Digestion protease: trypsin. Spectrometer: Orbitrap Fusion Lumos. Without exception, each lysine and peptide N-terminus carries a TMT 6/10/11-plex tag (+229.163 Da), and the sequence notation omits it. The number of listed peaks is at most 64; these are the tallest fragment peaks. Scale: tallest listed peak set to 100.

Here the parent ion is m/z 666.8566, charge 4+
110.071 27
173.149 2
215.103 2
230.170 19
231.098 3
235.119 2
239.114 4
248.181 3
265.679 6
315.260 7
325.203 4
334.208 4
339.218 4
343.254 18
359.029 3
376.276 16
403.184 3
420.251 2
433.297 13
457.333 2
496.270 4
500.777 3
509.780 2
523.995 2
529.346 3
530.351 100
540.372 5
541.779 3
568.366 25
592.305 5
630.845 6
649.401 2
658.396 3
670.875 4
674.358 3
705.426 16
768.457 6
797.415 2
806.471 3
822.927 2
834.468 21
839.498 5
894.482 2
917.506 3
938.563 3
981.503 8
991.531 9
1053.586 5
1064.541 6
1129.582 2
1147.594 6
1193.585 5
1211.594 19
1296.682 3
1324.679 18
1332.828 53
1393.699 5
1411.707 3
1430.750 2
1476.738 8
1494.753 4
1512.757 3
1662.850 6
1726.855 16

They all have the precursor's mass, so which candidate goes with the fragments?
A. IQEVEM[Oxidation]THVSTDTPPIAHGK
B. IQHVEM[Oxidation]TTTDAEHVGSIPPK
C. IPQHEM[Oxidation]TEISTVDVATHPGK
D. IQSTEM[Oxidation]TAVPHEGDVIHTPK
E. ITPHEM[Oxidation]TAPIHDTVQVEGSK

C, peptide IPQHEM[Oxidation]TEISTVDVATHPGK.

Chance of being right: 0.99
Interpreted peaks:
imm. H: 110.071
int(VD): 215.103
intact tag: 230.170
int(TE): 231.098
int(HP): 235.119
int(TH): 239.114
y3 2+: 265.679
a1: 315.260
y4 2+: 334.208
b1: 343.254
y1: 376.276
int(STVD): 403.184
y6 2+: 420.251
y2: 433.297
y3: 530.351
a3: 540.372
b7 2+: 541.779
b3: 568.366
y4-H2O: 649.401
y11 2+: 670.875
b4: 705.426
y5: 768.457
b12-H2O 2+: 797.415
a5: 806.471
b5: 834.468
y6: 839.498
b6-CH4SO: 917.506
y7: 938.563
b6: 981.503
y8: 1053.586
b7-H2O: 1064.541
b8-CH4SO: 1147.594
b8-H2O: 1193.585
b8: 1211.594
a9: 1296.682
b9: 1324.679
b10-H2O: 1393.699
b10: 1411.707
b11-H2O: 1494.753
b11: 1512.757
b13-CH4SO: 1662.850
b13: 1726.855